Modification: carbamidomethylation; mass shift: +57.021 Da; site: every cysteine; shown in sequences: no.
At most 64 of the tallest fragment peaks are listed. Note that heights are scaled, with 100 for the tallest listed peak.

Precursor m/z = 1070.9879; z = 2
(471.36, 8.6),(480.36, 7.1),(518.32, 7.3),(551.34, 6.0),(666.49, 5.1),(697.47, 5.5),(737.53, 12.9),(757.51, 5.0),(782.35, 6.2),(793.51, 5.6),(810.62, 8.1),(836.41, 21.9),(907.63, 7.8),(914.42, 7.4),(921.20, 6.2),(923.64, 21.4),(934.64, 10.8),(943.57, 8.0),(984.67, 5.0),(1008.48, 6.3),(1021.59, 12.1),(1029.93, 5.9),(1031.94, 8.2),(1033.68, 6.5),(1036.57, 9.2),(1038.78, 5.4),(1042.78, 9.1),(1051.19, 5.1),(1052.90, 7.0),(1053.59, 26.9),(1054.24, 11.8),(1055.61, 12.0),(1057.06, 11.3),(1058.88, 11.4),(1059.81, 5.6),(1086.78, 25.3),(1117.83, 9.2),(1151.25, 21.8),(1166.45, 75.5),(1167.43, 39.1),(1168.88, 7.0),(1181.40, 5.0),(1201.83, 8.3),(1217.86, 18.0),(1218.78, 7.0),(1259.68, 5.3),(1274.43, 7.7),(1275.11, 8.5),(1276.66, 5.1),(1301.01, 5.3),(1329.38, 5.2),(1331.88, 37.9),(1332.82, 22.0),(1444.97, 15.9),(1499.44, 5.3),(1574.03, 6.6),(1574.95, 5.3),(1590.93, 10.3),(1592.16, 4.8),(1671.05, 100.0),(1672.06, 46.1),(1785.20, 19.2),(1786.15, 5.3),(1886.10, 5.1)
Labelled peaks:
mz,ion
471.36,b_5
480.36,y_4
666.49,y_6
697.47,b_7
737.53,y_7
793.51,b_8-NH3
810.62,b_8
907.63,b_9-NH3
923.64,y_8
934.64,y_16-H2O²⁺
1038.78,b_10-NH3
1055.61,b_10
1086.78,y_9
1201.83,b_11-NH3
1217.86,y_10
1218.78,b_11
1331.88,y_11
1332.82,y_11 iso1
1444.97,y_12
1590.93,b_14
1671.05,y_14
1672.06,y_14 iso1
1785.20,y_15
1786.15,y_15 iso1
1886.10,y_16
Candidate sequences: {"SPATNPELNMYWADATMTK": "high, 99%"}
Theoretical neutral mass: 2139.9605 Da
Mass error: +0.3 ppm
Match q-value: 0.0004
Precursor neutral mass: 2139.961 Da
Residues whose order the peaks leave open: S1-A3, P6-E7, T16-K19

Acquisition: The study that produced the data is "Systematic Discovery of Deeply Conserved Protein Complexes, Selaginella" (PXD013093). This sample is of Selaginella moellendorffii origin. Experimental condition: run type: fraction series; material: green tissue; extract: native protein extract, size exclusion chromatography; fraction: SEC fraction 33. Digest: trypsin. Measured on Orbitrap Fusion Lumos. Fragment m/z values are accurate only to about 0.5.